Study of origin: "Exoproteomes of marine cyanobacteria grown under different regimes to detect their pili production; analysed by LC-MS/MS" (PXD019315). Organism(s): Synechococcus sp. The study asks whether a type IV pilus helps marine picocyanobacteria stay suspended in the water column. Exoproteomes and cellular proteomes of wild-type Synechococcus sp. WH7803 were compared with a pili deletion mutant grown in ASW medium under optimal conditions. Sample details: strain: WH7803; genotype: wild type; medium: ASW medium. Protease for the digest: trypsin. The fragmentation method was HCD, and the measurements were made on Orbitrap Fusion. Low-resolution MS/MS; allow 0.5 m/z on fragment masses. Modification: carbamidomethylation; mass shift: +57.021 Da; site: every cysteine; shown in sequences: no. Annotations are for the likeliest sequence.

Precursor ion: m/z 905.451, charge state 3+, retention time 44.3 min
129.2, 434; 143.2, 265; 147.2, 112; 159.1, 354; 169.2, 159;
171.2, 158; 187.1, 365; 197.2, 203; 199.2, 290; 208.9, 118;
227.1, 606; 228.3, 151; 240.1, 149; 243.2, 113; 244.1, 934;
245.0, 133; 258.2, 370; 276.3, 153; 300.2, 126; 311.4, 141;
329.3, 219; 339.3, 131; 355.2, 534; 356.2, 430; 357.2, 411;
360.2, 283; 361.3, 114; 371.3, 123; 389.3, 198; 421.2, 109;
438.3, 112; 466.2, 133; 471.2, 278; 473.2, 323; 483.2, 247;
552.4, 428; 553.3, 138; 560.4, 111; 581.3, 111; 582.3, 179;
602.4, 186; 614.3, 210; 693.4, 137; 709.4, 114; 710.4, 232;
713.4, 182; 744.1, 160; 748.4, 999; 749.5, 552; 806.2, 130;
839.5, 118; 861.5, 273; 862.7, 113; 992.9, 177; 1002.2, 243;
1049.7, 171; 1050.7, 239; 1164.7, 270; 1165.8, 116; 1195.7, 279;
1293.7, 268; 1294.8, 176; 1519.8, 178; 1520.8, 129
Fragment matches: y(1)-H2O at 129.2 | y(1) at 147.2 | a(2) at 159.1 | b(2)-H2O at 169.2 | b(2) at 187.1 | b(3) at 244.1 | y(2)-H2O at 258.2 | y(2) at 276.3 | b(4)-H2O at 339.3 | y(3)-H2O at 371.3 | y(3) at 389.3 | b(8)++ at 421.2 | y(4) at 552.4 | y(4) iso1 at 553.3 | b(6) at 614.3 | b(7) at 713.4 | y(6) at 748.4 | y(6) iso1 at 749.5 | y(7) at 861.5 | y(9) at 1049.7 | y(10) at 1164.7 | y(10) iso1 at 1165.8 | b(11) at 1195.7 | y(11) at 1293.7 | y(11) iso1 at 1294.8 | y(13) at 1519.8 | y(13) iso1 at 1520.8
Peptide: DAGIEQVKPEQPEEDSTLPVYLEK - secure
Cleavages seen: 15 of 23